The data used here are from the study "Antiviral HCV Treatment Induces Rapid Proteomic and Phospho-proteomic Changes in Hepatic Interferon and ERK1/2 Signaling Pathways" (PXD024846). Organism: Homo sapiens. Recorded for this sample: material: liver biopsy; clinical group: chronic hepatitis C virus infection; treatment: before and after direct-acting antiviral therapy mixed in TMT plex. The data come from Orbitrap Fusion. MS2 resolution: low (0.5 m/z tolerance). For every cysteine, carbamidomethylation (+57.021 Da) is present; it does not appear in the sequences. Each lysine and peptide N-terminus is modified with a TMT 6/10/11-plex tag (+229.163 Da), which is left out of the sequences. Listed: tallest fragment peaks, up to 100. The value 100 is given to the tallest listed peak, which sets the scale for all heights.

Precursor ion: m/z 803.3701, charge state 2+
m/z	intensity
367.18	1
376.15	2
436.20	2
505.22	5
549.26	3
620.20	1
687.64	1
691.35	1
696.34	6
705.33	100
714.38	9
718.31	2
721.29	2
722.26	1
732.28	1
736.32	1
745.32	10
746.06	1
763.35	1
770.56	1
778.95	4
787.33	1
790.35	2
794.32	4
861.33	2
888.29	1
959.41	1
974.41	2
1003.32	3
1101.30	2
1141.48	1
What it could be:
1. HS[Phospho]LAS[Phospho]TDEK (prob. 95%)
Modifications: phosphorylation on S2 and phosphorylation on S5
Chemical formula: C56[13C]8H108N14[15N]2O27P2
Error: +0.1 ppm
Share of listed intensity explained: 20%
Bond coverage: 4 of 8
Species: Homo sapiens
Order not fixed by the main ion series: H1-A4, T6-D7
Ion assignments: 376.15 y1, 436.20 b2-H3PO4, 505.22 y2, 549.26 b3-H3PO4, 718.31 b4, 721.29 y4, 722.26 y4 iso1, 787.33 b5-H3PO4, 790.35 y5-H3PO4, 794.32 precursor-H2O²⁺, 861.33 y6-H3PO4, 888.29 b6-H3PO4, 974.41 y7-H3PO4, 1003.32 b7-H3PO4, 1101.30 b7, 1141.48 y8-H3PO4